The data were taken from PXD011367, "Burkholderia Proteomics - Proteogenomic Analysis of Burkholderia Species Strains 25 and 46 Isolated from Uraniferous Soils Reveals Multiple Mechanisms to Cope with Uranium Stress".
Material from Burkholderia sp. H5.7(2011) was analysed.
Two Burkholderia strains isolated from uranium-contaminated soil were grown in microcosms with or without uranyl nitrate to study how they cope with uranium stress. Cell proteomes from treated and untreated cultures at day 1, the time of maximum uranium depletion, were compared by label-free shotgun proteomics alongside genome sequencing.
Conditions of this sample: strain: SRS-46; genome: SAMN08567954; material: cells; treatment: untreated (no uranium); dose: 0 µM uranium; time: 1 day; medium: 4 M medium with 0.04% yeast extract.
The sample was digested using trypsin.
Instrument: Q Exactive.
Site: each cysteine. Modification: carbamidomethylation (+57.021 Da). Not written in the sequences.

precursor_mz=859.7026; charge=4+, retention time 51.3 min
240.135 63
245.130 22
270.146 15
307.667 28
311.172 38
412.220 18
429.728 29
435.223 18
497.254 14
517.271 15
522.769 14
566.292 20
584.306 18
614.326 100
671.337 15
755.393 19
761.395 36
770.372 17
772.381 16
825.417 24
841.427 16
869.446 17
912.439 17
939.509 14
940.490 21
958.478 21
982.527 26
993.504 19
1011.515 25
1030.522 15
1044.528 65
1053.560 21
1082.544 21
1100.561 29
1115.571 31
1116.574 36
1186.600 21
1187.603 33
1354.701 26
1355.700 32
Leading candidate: no reliable match
Neutral mass: 3434.781 Da